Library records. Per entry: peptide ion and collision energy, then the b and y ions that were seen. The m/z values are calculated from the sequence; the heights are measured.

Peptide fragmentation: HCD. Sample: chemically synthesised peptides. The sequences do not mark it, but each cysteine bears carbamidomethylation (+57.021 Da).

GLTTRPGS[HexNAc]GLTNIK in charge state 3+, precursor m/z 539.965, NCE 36
147.113	100	y1
171.113	35	b2
260.197	51	y2
272.160	7	b3
374.240	25	y3
475.287	20	y4
529.309	67	b5
623.344	30	y10++
683.383	16	b7
1245.680	5	y10

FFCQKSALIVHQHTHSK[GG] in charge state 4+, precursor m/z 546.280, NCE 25
261.156	8	y1
295.144	16	b2
348.188	6	y2
426.210	3	y6++
435.202	4	b7++
438.574	3	y10+++
455.175	6	b3
491.744	3	b8++
494.739	11	y7++
533.962	4	y13+++
544.273	18	y8++
576.648	3	y14+++
586.294	7	y4
600.815	19	y9++
612.310	7	b15+++
629.992	100	y15+++
641.321	6	b16+++
657.357	21	y10++
666.350	4	b11++
679.015	65	y16+++
692.876	7	y11++
723.353	5	y5
736.392	9	y12++
800.439	3	y13++
869.397	5	b7
982.482	5	b8
1095.566	3	b9
1194.634	4	b10

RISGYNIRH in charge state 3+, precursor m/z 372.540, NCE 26
156.077	52	y1
213.135	5	y3++
270.156	13	y4++
270.192	8	b2
312.178	28	y2
346.180	2	b6++
351.688	5	y5++
357.224	4	b3
380.198	2	y6++
414.246	100	b4
423.714	3	y7++
425.262	29	y3
480.257	2	y8++
480.772	34	b8++
539.305	50	y4
577.309	41	b5
691.352	20	b6
702.368	2	y5
759.390	2	y6
804.436	3	b7
846.422	3	y7

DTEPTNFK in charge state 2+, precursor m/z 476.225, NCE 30
147.113	9	y1
217.082	21	b2
294.181	8	y2
303.666	9	y5++
346.124	2	b3
408.224	10	y3
509.272	10	y4
606.325	100	y5
735.367	21	y6

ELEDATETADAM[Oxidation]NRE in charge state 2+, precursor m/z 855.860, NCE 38
148.060	10	y1
243.134	100	b2
304.162	21	y2
372.177	10	b3
418.204	48	y3
487.203	14	b4
558.241	12	b5
565.240	19	y4
577.243	2	y10++
636.277	100	y5
659.288	5	b6
670.275	10	y12++
751.304	50	y6
822.341	50	y7
923.389	83	y8
960.416	14	b9
1052.431	45	y9
1153.479	40	y10
1224.516	12	y11
1339.543	10	y12
1468.586	5	y13

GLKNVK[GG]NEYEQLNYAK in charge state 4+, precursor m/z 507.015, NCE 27
147.113	17	y1
171.113	10	b2
218.150	23	y2
248.132	2	y4++
299.208	5	b3
304.674	5	y5++
333.186	2	b8+++
368.703	1	y6++
377.732	11	b6++
381.213	34	y3
413.251	11	b4
430.554	2	b10+++
434.754	4	b7++
473.241	7	b11+++
495.256	100	y4
499.275	23	b8++
512.319	31	b5
580.807	22	b9++
608.340	66	y5
645.328	28	b10++
709.357	28	b11++
736.399	28	y6
754.457	12	b6
757.368	2	y11++
765.899	4	b12++
865.441	14	y7
868.500	4	b7
997.543	5	b8
1028.505	6	y8
1160.606	3	b9

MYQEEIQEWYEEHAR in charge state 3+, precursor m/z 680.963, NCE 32
175.119	19	y1
246.156	19	y2
295.111	27	b2
383.215	35	y3
402.685	10	y6++
423.170	15	b3
495.725	10	y7++
512.258	40	y4
552.212	6	b4
560.246	6	y8++
624.276	17	y9++
641.300	67	y5
680.818	17	y10++
745.339	12	y11++
794.339	4	b6
804.363	100	y6
809.860	19	y12++
873.890	12	y13++
922.398	4	b7
955.421	8	y14++
1051.440	6	b8
1119.485	58	y8
1247.544	42	y9
1360.628	12	y10
1489.671	8	y11
1618.713	4	y12